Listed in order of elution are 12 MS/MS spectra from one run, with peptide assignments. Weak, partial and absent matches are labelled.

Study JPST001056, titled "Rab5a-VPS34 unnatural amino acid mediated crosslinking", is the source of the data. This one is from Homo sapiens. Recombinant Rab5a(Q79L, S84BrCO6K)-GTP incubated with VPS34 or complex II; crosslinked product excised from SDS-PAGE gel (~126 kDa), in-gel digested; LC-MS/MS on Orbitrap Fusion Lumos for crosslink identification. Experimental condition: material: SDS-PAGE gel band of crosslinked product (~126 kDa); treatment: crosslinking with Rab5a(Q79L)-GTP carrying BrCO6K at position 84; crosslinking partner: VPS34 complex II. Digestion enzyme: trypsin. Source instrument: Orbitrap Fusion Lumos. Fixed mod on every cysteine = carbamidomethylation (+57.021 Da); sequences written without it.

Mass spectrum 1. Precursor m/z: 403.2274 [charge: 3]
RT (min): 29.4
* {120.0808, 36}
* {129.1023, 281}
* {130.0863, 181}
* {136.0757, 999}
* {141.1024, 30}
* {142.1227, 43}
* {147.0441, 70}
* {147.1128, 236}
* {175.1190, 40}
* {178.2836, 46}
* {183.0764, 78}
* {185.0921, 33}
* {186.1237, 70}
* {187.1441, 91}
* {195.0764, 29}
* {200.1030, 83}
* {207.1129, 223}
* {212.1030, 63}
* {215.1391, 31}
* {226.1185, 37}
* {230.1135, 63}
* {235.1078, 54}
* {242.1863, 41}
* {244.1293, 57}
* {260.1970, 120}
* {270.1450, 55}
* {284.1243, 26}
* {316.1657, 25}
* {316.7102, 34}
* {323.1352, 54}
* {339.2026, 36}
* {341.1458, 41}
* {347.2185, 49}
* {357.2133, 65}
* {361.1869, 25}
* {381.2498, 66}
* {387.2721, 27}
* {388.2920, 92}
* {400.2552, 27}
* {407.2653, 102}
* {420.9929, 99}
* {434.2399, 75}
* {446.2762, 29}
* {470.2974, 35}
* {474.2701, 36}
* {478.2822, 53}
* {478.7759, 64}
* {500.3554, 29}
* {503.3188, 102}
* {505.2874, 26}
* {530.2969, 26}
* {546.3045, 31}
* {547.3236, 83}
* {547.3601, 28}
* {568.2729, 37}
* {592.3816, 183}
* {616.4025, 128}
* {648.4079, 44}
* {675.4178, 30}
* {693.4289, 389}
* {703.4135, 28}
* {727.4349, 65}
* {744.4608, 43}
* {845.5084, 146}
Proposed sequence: YAQTQLDKLK (high, 99%)
Theoretical neutral mass: 1206.6608 Da
Protein match: Beclin-1 (BECN1, Q14457)
Matched peaks:
m/z 129.1023: y1-H2O
m/z 130.0863: y1-NH3
m/z 136.0757: Y immonium
m/z 147.1128: y1
m/z 200.1030: int(AQ)
m/z 207.1129: a2
m/z 212.1030: int(QT-H2O)
m/z 230.1135: int(QT)
m/z 235.1078: b2
m/z 242.1863: y2-H2O
m/z 244.1293: int(DK)
m/z 260.1970: y2
m/z 357.2133: int(LDK)
m/z 388.2920: y3
m/z 470.2974: int(LDKL)
m/z 478.2822: y8-H2O++
m/z 478.7759: y8-NH3++
m/z 503.3188: y4
m/z 616.4025: y5
m/z 727.4349: y6-NH3
m/z 744.4608: y6
m/z 845.5084: y7

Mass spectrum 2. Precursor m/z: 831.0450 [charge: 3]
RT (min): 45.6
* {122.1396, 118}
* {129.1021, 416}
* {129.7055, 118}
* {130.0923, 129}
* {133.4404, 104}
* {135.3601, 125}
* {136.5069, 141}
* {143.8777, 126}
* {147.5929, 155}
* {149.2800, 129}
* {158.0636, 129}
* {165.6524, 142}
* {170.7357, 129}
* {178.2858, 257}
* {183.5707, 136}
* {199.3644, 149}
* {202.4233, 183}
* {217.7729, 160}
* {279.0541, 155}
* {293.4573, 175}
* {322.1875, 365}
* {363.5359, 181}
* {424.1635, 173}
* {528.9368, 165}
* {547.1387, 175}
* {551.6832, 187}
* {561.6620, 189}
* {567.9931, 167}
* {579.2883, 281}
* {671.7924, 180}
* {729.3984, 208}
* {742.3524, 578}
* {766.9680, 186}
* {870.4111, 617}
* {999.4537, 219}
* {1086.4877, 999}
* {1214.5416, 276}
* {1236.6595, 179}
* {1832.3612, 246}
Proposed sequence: no peptide assigned

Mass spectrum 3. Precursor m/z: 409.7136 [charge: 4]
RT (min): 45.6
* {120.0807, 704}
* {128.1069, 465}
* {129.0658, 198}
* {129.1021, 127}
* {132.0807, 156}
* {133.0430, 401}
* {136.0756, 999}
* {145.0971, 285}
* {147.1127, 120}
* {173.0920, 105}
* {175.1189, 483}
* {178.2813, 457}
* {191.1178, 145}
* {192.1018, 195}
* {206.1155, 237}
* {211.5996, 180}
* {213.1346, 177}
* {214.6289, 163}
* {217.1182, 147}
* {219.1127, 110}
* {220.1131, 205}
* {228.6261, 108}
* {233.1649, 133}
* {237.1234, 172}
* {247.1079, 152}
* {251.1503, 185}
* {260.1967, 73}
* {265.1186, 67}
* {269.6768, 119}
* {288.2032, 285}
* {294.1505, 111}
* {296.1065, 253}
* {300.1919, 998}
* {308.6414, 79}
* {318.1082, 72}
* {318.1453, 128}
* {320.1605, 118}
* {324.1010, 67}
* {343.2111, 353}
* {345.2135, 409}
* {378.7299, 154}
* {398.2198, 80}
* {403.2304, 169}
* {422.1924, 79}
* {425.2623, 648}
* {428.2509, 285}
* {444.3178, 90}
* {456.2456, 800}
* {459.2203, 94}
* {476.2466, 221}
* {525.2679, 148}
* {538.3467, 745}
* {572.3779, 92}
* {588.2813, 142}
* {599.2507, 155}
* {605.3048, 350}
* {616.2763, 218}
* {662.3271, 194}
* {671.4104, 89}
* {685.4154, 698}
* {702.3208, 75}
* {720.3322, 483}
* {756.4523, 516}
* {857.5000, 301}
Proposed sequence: no peptide assigned

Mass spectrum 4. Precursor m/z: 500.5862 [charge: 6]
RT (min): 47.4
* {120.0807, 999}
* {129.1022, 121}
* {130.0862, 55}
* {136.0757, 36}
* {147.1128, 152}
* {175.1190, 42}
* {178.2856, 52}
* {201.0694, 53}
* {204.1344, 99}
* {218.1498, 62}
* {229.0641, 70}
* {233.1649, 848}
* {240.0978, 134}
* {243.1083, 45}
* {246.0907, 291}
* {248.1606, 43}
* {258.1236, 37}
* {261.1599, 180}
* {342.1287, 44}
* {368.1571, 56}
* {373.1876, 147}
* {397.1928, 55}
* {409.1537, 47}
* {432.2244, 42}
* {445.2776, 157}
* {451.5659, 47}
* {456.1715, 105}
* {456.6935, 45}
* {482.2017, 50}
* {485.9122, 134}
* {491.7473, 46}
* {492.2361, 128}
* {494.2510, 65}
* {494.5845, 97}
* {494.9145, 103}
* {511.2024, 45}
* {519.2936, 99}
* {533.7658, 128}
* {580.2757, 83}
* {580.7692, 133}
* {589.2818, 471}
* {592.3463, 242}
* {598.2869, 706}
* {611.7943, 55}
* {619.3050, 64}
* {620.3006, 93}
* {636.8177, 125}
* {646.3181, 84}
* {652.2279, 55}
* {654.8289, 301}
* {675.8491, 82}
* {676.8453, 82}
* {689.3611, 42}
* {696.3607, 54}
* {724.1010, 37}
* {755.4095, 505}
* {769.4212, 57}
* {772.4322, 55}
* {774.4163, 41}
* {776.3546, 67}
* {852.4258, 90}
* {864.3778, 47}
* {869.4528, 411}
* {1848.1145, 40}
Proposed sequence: unidentified

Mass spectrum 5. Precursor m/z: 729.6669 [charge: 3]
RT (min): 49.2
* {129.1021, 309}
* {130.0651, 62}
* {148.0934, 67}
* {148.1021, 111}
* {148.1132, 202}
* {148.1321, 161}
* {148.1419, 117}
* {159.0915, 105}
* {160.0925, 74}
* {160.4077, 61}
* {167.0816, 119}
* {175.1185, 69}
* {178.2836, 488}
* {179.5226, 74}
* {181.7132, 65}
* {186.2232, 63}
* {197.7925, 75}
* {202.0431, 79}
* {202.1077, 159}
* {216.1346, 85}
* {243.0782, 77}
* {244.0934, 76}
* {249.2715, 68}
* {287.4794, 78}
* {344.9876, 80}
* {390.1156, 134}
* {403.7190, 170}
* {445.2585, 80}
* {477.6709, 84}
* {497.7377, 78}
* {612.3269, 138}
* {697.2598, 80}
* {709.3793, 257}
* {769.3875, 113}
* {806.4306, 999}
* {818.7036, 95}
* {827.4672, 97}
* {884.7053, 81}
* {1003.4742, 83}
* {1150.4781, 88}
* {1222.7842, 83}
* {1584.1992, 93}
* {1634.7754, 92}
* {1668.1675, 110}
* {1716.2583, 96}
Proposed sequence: unassigned

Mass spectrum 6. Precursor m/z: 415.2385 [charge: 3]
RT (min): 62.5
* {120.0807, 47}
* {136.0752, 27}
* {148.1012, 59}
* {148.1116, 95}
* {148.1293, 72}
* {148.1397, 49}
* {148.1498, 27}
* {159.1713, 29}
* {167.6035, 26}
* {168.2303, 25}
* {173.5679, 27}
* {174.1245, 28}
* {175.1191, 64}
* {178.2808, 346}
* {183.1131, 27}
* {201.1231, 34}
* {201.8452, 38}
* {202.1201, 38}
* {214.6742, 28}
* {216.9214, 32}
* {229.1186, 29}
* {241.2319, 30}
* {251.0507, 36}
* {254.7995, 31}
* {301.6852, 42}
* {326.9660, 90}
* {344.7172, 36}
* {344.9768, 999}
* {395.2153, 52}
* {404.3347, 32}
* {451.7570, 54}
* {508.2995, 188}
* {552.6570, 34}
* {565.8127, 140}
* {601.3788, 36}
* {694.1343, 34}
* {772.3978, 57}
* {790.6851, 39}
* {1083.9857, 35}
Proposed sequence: LDLISELRER (fairly high, 95%)
Theoretical neutral mass: 1242.6932 Da
Protein match: WASH complex subunit 4 (WASHC4, Q2M389)
Matched peaks:
m/z 175.1191: y1
m/z 201.1231: a2
m/z 229.1186: b2
m/z 395.2153: y6++
m/z 451.7570: y7++
m/z 508.2995: y8++
m/z 565.8127: y9++
m/z 772.3978: y6-NH3

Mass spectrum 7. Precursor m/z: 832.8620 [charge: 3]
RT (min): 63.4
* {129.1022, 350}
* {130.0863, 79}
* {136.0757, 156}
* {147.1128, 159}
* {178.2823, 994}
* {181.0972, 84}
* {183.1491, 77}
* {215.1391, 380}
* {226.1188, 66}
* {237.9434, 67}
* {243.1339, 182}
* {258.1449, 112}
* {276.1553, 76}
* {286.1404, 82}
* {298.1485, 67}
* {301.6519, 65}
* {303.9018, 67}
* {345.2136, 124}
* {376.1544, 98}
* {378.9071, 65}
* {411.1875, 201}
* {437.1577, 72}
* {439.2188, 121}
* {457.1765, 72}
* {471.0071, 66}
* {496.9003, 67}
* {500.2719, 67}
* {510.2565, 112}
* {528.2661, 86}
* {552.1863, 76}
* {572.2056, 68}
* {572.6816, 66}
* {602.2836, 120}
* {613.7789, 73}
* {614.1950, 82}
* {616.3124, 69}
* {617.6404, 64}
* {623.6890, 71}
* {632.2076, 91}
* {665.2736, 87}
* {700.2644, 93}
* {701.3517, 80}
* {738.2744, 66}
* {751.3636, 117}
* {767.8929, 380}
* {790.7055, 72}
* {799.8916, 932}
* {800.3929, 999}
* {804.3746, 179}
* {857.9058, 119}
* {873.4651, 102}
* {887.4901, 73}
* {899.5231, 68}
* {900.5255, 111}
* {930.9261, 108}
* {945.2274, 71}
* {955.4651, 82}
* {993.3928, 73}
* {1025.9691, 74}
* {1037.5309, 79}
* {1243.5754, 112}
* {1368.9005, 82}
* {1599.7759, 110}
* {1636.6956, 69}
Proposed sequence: no confident match

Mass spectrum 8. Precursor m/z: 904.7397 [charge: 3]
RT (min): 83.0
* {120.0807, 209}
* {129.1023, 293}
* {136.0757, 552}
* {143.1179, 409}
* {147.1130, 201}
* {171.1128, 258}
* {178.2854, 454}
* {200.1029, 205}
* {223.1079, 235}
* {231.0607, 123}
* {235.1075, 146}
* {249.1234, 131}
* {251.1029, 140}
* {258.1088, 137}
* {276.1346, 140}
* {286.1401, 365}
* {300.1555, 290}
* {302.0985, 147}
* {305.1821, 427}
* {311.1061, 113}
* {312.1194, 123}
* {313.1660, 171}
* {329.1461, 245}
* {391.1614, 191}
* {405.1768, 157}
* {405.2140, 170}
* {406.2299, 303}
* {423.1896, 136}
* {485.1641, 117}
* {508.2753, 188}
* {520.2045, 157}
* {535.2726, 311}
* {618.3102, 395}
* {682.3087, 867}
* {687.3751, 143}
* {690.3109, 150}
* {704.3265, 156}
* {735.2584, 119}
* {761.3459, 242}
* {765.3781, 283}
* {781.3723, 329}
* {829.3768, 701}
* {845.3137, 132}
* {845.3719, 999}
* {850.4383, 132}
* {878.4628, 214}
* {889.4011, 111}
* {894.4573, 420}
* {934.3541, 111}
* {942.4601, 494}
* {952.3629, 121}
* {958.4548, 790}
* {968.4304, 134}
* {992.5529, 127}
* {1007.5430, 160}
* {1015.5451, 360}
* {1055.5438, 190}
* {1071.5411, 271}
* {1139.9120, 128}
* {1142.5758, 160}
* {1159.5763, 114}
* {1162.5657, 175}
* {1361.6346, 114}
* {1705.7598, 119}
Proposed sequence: not identified

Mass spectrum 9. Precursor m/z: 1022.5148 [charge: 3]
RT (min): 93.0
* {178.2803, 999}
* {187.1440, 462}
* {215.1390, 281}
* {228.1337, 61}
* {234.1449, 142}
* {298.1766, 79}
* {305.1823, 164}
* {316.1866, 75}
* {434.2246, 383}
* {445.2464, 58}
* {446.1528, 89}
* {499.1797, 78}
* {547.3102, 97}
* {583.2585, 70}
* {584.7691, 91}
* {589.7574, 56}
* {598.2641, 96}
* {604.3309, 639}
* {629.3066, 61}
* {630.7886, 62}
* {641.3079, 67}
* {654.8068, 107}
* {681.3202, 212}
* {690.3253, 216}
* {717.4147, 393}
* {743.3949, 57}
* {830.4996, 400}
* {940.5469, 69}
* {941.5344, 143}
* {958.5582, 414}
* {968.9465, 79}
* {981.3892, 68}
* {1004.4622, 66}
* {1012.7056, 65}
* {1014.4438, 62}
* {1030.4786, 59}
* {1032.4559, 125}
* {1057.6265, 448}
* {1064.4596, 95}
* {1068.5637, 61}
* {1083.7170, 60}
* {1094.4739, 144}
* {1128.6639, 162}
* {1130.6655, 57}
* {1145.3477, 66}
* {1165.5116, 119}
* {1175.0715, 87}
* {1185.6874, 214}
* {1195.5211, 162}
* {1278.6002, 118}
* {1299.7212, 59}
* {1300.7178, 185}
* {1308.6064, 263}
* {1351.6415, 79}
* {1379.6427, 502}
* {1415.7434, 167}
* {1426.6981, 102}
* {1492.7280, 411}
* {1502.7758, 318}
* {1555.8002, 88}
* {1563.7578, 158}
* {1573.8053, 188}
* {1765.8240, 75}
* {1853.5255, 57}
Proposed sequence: not identified

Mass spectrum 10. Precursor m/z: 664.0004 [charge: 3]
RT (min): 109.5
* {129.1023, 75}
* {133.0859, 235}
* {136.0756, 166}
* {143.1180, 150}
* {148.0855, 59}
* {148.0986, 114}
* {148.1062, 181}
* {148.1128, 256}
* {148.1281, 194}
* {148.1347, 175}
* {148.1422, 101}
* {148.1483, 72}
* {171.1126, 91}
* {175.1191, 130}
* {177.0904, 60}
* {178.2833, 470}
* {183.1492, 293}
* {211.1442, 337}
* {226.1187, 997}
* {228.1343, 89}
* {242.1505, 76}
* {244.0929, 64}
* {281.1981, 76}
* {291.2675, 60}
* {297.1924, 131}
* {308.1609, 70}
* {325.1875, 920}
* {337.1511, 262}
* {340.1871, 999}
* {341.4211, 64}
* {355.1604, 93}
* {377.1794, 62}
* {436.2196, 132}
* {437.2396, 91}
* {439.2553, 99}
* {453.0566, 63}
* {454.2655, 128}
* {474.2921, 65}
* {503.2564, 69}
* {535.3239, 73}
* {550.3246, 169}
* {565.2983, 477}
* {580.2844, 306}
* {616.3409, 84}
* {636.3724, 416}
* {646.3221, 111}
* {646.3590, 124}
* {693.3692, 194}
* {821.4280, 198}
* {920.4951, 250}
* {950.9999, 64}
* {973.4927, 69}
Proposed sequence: no reliable match

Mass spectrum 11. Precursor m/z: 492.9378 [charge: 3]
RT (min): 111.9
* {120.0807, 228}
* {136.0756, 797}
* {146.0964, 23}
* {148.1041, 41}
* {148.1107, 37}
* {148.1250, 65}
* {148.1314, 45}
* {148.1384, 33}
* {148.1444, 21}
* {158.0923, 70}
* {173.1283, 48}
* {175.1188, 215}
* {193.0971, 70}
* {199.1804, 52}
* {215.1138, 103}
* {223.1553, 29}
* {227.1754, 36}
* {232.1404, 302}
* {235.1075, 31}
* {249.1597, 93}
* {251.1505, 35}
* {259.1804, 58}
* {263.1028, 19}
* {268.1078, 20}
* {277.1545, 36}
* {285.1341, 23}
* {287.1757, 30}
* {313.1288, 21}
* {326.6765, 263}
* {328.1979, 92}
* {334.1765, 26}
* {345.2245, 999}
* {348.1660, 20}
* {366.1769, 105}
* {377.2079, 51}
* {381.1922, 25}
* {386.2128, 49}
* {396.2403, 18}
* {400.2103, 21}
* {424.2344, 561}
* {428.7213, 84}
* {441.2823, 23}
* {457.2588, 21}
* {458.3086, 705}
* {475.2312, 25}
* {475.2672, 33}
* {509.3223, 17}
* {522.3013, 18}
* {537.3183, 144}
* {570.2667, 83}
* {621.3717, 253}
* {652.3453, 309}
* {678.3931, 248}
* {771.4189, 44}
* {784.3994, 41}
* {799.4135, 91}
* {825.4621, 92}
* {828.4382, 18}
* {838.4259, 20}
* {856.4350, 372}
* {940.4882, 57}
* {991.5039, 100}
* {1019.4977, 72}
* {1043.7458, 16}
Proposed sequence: no confident match

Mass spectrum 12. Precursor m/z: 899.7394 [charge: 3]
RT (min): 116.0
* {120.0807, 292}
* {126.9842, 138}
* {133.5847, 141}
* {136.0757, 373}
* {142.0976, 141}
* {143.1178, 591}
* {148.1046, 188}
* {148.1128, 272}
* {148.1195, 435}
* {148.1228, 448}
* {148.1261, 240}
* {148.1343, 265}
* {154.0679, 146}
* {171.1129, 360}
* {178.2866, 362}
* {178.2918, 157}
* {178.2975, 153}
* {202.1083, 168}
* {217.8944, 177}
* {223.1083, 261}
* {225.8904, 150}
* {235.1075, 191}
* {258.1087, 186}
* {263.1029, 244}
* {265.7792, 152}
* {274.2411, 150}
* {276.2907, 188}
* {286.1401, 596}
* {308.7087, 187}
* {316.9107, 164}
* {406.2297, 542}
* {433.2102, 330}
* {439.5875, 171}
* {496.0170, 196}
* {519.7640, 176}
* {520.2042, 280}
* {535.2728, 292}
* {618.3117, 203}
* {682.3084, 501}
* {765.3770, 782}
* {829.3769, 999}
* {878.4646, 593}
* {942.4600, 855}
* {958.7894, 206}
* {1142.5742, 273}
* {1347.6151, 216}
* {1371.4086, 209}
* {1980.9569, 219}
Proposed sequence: not identified